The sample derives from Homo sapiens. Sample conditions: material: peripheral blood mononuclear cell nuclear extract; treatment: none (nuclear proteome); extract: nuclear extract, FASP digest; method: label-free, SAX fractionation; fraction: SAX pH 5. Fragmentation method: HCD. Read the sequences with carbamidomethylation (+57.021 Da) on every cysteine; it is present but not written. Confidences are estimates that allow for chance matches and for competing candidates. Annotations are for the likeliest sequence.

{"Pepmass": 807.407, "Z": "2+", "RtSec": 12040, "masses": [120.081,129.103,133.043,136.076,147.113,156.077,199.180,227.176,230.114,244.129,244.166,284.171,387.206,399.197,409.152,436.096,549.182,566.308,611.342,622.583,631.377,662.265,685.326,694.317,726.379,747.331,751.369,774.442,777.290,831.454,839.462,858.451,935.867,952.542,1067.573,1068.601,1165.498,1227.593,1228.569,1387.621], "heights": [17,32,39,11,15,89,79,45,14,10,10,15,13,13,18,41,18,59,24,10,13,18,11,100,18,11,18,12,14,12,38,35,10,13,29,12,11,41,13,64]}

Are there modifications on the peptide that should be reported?
Negative.

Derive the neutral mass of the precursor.
The neutral mass is 1612.799 Da, from (m/z − 1.00728) × 2.

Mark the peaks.
Imm-C(cam) (133.043), y1 (156.077), a2 (199.180), b2 (227.176), internal-DK (244.129), y2 (284.171), b3 (387.206), y3 (399.197), internal-CCD (436.096), internal-ICCD (549.182), y5 (611.342), b5 (662.265), y11-H2O²⁺ (685.326), y11²⁺ (694.317), y6 (726.379), y7 (839.462), y8 (952.542), y9 (1067.573), y10 (1227.593), y11 (1387.621)

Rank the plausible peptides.
1. LICCDILDVLDKH (confidence 0.99)

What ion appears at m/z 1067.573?
The annotation at m/z 1067.573 is y9, which stands for the last 9 residues (DILDVLDKH), charge 1+.

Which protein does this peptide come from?
14-3-3 protein epsilon (YWHAE, P62258), residues 95 to 107.

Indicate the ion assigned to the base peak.
m/z 694.317 is labelled y11²⁺, which refers to the last 11 residues (CCDILDVLDKH), charge 2+.

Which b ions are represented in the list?
b2, b3 and b5.